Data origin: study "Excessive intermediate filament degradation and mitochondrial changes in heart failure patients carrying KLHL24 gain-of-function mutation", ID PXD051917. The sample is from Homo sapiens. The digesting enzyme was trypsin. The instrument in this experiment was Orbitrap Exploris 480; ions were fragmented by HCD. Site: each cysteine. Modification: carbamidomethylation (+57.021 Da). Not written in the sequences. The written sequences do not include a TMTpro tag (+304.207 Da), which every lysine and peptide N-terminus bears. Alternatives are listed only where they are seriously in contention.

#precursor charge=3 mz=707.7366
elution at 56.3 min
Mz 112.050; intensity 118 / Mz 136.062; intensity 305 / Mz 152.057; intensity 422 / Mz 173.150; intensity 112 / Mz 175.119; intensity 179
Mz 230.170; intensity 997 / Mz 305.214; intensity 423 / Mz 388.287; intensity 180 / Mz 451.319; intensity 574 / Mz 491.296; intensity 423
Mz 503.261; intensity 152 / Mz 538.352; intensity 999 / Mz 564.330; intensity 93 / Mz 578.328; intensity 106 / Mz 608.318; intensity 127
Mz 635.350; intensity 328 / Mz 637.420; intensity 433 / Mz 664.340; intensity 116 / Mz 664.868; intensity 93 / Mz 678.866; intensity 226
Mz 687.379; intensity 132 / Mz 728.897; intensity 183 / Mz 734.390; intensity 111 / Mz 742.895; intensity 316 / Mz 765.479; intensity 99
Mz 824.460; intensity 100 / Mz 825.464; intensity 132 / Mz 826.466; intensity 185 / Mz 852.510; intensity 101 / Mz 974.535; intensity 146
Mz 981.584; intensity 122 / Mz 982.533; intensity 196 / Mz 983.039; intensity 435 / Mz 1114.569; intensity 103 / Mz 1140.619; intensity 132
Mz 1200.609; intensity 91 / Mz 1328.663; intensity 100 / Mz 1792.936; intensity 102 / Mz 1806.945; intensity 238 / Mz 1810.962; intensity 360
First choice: KEDSSNSQVSK [99%]
Elemental formula: C71[13C]21H156N18[15N]6O31
Precursor error: -0.7 ppm
Intensity explained: 44%
Cleavages seen: 7 of 10
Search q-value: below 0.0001
Source protein: EF-hand calcium-binding domain-containing protein 14 (EFCAB14, O75071)
Protein positions: 359-369
Taxon: Homo sapiens
Measured neutral mass: 2120.188 Da
Stretches of unproven order: K1-D3
Fragment annotation: cleaved tag at 305.214 | y1+ at 451.319 | b3++ at 491.296 | y2+ at 538.352 | b5++ at 578.328 | b6++ at 635.350 | y3+ at 637.420 | b7++ at 678.866 | b8++ at 742.895 | y4+ at 765.479 | y5+ at 852.510 | b3+ at 981.584 | y8+ at 1140.619